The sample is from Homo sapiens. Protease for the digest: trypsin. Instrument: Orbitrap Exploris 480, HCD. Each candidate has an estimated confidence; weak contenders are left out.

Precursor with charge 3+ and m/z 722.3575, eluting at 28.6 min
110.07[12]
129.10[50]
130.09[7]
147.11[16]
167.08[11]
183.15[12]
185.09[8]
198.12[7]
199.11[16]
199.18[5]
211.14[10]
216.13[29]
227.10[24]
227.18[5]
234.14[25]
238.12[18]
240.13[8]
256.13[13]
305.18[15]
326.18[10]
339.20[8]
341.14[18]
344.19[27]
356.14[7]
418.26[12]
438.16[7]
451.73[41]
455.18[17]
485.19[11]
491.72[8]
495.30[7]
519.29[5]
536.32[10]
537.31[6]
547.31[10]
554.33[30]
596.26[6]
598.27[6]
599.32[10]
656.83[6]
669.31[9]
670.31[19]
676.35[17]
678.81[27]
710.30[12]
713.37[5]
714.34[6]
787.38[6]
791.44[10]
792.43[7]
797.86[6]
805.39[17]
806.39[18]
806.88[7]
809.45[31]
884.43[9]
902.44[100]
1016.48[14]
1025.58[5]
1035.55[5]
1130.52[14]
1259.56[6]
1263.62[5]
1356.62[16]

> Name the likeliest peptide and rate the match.
SKQPLPSAPENNPEEELASK [0.99]

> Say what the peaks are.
{"y1-H2O": 129.10, "y1-NH3": 130.09, "y1": 147.11, "int. PS-H2O": 167.08, "int. PL-CO": 183.15, "int. PS": 185.09, "b2-H2O": 198.12, "b2-NH3": 199.11, "int. PL": 211.14, "b2": 216.13, "int. PE": 227.10, "y2": 234.14, "int. PSA-H2O": 238.12, "int. PSA": 256.13, "y3": 305.18, "b3-H2O": 326.18, "int. QPL": 339.20, "int. PEN": 341.14, "b3": 344.19, "int. PEE": 356.14, "y4": 418.26, "y8++": 451.73, "int. PENN": 455.18, "int. PEEE": 485.19, "b5-H2O": 536.32, "b5-NH3": 537.31, "y5": 547.31, "b5": 554.33, "int. PSAPEN": 596.26, "int. PEEEL": 598.27, "int. PEEELA": 669.31, "y12-NH3++": 670.31, "y6": 676.35, "y12++": 678.81, "y13++": 714.34, "y7-H2O": 787.38, "b8-H2O": 791.44, "y15-NH3++": 797.86, "y7": 805.39, "b8": 809.45, "y8-H2O": 884.43, "y8": 902.44, "y9": 1016.48, "y10": 1130.52, "y11": 1259.56, "b12": 1263.62, "y12": 1356.62}

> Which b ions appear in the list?
b2, b3, b5, b8 and b12.